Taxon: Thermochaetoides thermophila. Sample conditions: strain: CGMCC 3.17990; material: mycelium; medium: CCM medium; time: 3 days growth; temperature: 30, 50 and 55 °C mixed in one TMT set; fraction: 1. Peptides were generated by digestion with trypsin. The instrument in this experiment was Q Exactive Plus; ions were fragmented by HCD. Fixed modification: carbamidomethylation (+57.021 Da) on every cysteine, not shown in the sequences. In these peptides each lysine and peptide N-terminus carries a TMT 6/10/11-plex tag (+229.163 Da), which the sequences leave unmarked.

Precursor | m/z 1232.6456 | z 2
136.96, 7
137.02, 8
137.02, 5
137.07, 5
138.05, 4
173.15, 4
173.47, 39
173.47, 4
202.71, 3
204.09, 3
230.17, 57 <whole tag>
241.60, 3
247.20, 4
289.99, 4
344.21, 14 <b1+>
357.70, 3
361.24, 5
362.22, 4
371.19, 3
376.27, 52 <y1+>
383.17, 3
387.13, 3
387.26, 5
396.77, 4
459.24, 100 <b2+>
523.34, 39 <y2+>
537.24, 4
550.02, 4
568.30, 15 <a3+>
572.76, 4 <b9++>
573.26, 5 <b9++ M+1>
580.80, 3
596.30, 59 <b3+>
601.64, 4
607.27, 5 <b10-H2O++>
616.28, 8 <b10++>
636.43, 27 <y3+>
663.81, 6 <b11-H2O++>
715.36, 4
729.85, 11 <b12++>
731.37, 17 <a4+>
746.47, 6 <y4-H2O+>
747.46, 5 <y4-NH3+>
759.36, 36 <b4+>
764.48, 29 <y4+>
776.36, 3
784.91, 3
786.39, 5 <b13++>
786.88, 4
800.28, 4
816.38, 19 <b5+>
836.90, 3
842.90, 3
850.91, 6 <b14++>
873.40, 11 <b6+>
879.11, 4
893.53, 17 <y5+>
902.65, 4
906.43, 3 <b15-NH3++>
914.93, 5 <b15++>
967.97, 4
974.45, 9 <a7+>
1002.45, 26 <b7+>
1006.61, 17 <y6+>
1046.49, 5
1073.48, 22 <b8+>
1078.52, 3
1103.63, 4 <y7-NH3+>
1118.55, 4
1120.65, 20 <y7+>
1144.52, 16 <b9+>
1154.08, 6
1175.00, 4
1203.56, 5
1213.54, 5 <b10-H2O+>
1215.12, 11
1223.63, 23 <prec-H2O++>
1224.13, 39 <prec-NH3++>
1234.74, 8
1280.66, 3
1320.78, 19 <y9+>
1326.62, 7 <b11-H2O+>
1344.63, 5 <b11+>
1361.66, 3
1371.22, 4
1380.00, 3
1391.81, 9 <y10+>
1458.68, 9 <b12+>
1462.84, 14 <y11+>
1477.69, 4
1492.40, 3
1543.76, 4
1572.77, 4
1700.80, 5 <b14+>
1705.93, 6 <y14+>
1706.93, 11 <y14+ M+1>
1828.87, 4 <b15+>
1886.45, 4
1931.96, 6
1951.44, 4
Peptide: NDHYGGEAASLNLEQLFK (99%)
Molecular formula: C104[13C]8H172N26[15N]2O34; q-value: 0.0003; Protein's organism: Chaetomium thermophilum; Precursor neutral mass: 2463.277 Da; Residues whose order the peaks leave open: none